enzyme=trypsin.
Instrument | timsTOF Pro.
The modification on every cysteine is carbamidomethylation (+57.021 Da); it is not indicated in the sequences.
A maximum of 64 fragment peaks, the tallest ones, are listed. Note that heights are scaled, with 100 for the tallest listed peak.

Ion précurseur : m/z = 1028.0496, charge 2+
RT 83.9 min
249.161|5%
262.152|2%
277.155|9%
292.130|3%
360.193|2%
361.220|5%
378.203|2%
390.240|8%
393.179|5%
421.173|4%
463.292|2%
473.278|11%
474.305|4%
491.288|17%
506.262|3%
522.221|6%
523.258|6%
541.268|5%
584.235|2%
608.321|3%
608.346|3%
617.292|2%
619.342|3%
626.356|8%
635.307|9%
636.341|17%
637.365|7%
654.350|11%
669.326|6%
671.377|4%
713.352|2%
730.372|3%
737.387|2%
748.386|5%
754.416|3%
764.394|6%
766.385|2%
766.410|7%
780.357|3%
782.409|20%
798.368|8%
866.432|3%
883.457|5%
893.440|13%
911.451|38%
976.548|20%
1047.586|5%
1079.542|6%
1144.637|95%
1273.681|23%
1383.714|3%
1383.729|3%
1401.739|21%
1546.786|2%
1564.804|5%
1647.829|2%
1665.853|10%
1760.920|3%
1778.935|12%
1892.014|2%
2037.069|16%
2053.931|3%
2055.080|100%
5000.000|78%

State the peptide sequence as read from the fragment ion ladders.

The neutral mass calculated from the precursor m/z 1028.0496 and charge 2+ is 2054.085 Da.

For the y series, read from the C-terminus and start from water plus a proton (19.018):
y2 262.152: +243.134 = tentatively D + K, or R + S, order unknown
y3 361.220: +99.068 = V
y4 474.305: +113.085 = L/I
y5 637.365: +163.060 = Y
y6 766.410: +129.045 = E
y8 976.548: +210.138 = tentatively L/I + P, order unknown
y9 1047.586: +71.038 = A
y10 1144.637: +97.051 = P
y11 1273.681: +129.044 = E
y12 1401.739: +128.058 = Q
y13 1564.804: +163.065 = Y
y14 1665.853: +101.049 = T
y15 1778.935: +113.082 = L/I
y16 1892.014: +113.079 = L/I
MH+ minus the last y ion: 163.08 = Y

b ladder (N-terminus first), start = proton (1.007):
b2 277.155: +276.148 = tentatively L/I + Y, order unknown
b3 390.240: +113.085 = L/I
b4 491.288: +101.048 = T
b5 654.350: +163.062 = Y
b6 782.409: +128.059 = Q
b7 911.451: +129.042 = E
b9 1079.542: +168.091 = tentatively A + P, order unknown

That gives YLLTYQEPA[210.138 Da]EYLV[243.134 Da]; these steps do not settle the rest. Mass does not tell L from I, so L stands for either.

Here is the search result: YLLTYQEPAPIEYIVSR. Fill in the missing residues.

- PI: calculated 210.137, observed 210.138
- SR: calculated 243.133, observed 243.134
The peptide's calculated mass is 2054.072 Da.

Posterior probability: 0.99
Assignments:
249.161: a2
262.152: y2
277.155: b2
292.130: int(YQ)
360.193: int(LTY-H2O)
361.220: y3
378.203: int(LTY)
390.240: b3
393.179: int(TYQ)
421.173: int(YQE)
463.292: a4
473.278: b4-H2O
474.305: y4
491.288: b4
506.262: int(LTYQ)
522.221: int(TYQE)
626.356: a5
636.341: b5-H2O
637.365: y5
654.350: b5
754.416: a6
764.394: b6-H2O
766.410: y6
782.409: b6
883.457: a7
893.440: b7-H2O
911.451: b7
976.548: y8
1047.586: y9
1079.542: b9
1144.637: y10
1273.681: y11
1383.729: y12-H2O
1401.739: y12
1546.786: y13-H2O
1564.804: y13
1647.829: y14-H2O
1665.853: y14
1760.920: y15-H2O
1778.935: y15
1892.014: y16
2055.080: p